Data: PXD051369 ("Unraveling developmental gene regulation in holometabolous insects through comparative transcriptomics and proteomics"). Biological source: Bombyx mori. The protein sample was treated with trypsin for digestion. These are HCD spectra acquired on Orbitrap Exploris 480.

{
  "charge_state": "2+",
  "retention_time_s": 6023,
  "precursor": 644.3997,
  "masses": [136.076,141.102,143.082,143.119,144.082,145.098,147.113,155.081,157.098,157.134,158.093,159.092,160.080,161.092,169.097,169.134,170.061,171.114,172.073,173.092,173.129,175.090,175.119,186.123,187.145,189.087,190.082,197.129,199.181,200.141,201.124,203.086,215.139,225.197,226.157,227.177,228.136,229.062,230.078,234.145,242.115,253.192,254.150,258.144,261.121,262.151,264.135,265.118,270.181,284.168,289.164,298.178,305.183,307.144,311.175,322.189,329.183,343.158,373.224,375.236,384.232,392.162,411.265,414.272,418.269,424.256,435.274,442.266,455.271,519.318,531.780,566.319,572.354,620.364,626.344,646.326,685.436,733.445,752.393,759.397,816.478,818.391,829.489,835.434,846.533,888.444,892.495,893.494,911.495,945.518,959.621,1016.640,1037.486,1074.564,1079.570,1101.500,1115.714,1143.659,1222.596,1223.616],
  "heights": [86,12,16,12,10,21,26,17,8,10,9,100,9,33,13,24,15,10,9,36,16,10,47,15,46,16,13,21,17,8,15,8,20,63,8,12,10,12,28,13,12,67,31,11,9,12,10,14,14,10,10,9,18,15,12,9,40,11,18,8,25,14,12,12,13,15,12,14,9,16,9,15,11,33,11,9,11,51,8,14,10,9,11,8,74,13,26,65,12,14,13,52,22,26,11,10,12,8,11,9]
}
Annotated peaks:
- 147.113: y1+ +K
- 234.145: y2+ +S
- 305.183: y3+ +A
- 418.269: y4+ +I
- 519.318: y5+ +T
- 620.364: y6+ +T
- 733.445: y7+ +I
- 846.533: y8+ +I
- 959.621: y9+ +I
- 1016.640: y10+ +G
- 1115.714: y11+ +V
- 173.092: b2+ +AT
- 329.183: b4+ +VG
- 442.266: b5+ +I
- 829.489: y8-NH3+
- 155.081: b2-H2O+
- 254.150: b3-H2O+
- 311.175: b4-H2O+
- 424.256: b5-H2O+
- 145.098: a2+
- 414.272: a5+
- 258.144: int. TVG
- 270.181: int. VGI
Possible identities:
1. ATVGIIITTIASK, probability 0.99
Modifications: none
Molecular formula: C58H106N14O18
Calculated mass: 1286.7810 Da
Mass error: +3.0 ppm
Intensity explained: 29%
Cleavages seen: 11 of 12
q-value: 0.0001
Measured neutral mass: 1286.785 Da
Residues the ladder does not order: A1-T2
Another precursor seems to contribute: TLEEMLVQVAR (2+, m/z 644.85): y1+ 175.119, b2+ 215.139, y5+ 572.354, y6+ 685.436, y7+ 816.478, y8+ 945.518, y9+ 1074.564